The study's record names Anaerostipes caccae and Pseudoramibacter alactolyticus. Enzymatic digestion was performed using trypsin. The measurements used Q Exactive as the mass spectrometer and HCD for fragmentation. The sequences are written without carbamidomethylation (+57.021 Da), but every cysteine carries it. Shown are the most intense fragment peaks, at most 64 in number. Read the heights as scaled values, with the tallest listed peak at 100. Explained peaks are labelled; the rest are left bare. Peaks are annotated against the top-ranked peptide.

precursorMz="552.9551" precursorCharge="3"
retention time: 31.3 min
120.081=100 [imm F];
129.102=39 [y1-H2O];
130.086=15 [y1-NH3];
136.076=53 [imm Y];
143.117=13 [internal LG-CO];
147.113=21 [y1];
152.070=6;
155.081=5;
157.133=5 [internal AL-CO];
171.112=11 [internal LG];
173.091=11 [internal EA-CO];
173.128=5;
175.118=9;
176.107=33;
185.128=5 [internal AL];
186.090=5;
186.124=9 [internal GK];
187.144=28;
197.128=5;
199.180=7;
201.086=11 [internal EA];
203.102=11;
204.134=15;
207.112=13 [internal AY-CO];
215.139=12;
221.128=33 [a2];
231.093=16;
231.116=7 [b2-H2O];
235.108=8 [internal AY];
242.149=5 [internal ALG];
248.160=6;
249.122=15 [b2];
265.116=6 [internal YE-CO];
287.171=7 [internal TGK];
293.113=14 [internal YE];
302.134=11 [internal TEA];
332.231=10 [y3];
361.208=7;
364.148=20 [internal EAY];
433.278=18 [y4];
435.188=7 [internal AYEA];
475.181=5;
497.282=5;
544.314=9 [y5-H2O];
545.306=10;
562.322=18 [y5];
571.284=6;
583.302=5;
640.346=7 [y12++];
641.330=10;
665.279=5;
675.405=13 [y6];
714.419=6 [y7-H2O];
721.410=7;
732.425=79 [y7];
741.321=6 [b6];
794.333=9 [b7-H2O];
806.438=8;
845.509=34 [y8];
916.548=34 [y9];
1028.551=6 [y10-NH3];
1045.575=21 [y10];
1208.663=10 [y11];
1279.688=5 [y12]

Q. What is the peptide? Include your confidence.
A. FTEAYEALGLETGKK 98%

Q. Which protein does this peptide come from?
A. CRISPR-associated protein, Csd2 family (HMP0721_1579, E6MI46, Pseudoramibacter alactolyticus), residues 78 to 92.

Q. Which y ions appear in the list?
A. y1, y3, y4, y5, y6, y7, y8, y9, y10, y11 and y12.